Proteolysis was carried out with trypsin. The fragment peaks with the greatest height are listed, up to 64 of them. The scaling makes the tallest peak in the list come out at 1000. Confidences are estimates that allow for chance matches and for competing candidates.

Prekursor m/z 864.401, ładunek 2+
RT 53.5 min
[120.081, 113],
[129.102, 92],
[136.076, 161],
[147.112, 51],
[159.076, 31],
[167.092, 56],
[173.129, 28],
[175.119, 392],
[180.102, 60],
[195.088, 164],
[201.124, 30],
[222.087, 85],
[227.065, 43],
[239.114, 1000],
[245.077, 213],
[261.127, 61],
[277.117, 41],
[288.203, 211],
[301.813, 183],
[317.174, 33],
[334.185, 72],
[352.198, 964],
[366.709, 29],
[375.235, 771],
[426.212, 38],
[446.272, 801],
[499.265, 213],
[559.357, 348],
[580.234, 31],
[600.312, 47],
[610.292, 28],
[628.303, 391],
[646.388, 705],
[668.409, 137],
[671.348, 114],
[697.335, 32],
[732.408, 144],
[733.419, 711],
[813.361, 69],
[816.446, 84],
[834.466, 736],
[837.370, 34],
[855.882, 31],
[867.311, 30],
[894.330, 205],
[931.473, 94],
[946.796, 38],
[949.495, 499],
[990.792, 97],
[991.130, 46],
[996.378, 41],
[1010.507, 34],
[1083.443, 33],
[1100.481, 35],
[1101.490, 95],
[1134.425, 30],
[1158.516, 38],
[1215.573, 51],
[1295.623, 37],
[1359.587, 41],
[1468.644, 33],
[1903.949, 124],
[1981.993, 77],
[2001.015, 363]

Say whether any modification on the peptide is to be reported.
Yes, specifically trioxidation on C6.

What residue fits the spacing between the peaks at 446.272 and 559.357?
They sit 113.085 apart, and that matches leucine or isoleucine (L/I) (residue mass 113.084).

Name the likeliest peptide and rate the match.
THIFEC[Trioxidation]DTSSLASIR
How sure: 90%
Alternatives: n/a

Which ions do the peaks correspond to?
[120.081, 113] [Imm-F],
[129.102, 92] [?],
[136.076, 161] [?],
[147.112, 51] [?],
[159.076, 31] [int AS],
[167.092, 56] [?],
[173.129, 28] [int SL-CO],
[175.119, 392] [y1],
[180.102, 60] [?],
[195.088, 164] [?],
[201.124, 30] [int SL],
[222.087, 85] [?],
[227.065, 43] [?],
[239.114, 1000] [b2],
[245.077, 213] [?],
[261.127, 61] [?],
[277.117, 41] [int FE],
[288.203, 211] [y2],
[301.813, 183] [?],
[317.174, 33] [?],
[334.185, 72] [b3-H2O],
[352.198, 964] [b3],
[366.709, 29] [?],
[375.235, 771] [y3],
[426.212, 38] [?],
[446.272, 801] [y4],
[499.265, 213] [b4],
[559.357, 348] [y5],
[580.234, 31] [?],
[600.312, 47] [a5],
[610.292, 28] [b5-H2O],
[628.303, 391] [b5],
[646.388, 705] [y6],
[668.409, 137] [?],
[671.348, 114] [?],
[697.335, 32] [?],
[732.408, 144] [?],
[733.419, 711] [y7],
[813.361, 69] [?],
[816.446, 84] [?],
[834.466, 736] [y8],
[837.370, 34] [?],
[855.882, 31] [precursor-NH3++],
[867.311, 30] [?],
[894.330, 205] [b7],
[931.473, 94] [?],
[946.796, 38] [?],
[949.495, 499] [y9],
[990.792, 97] [?],
[991.130, 46] [?],
[996.378, 41] [?],
[1010.507, 34] [?],
[1083.443, 33] [?],
[1100.481, 35] [y10],
[1101.490, 95] [?],
[1134.425, 30] [?],
[1158.516, 38] [?],
[1215.573, 51] [?],
[1295.623, 37] [?],
[1359.587, 41] [?],
[1468.644, 33] [?],
[1903.949, 124] [?],
[1981.993, 77] [?],
[2001.015, 363] [?]

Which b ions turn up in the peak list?
b2, b3, b4, b5 and b7.

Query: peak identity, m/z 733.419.
m/z 733.419, ion y7, the last 7 residues (SSLASIR), charge 1+.